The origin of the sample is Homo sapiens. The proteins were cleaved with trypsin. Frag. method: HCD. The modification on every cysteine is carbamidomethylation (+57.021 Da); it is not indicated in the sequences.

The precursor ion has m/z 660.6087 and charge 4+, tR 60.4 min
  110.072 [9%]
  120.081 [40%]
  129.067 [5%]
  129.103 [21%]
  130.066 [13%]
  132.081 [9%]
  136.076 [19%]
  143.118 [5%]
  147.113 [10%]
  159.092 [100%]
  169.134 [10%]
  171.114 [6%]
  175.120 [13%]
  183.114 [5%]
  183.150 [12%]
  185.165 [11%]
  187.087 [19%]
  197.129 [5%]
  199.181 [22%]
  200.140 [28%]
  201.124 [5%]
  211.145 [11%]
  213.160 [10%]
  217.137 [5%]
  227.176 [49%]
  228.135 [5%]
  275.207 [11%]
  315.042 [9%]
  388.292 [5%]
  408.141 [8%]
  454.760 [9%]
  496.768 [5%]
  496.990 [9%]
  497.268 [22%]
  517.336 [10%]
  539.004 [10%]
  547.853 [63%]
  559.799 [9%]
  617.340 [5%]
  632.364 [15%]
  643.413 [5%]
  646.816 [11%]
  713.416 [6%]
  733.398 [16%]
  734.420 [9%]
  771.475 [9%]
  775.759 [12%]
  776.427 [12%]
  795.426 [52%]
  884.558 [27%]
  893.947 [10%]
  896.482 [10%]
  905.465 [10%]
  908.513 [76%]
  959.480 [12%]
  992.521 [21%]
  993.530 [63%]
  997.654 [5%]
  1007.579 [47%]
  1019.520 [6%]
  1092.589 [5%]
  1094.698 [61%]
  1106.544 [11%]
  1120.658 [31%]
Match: GAWSNVLRGM(ox)GGAFVLVLYDELKK (45%); or GAWSNVLRGM(ox)GGAFVLVLYDEIKK (45%)
Measured neutral mass: 2638.406 Da
Interpreted peaks, taking the likeliest candidate:
147.11: y1
275.21: y2
388.29: y3
517.34: y4
632.36: y5
795.43: y6
908.51: y7
454.76: y7^2
1007.58: y8
1120.66: y9
775.76: y21^3
129.07: b2
129.10: y1-18
408.14: int. YDE
120.08: imm F
136.08: imm Y
159.09: imm W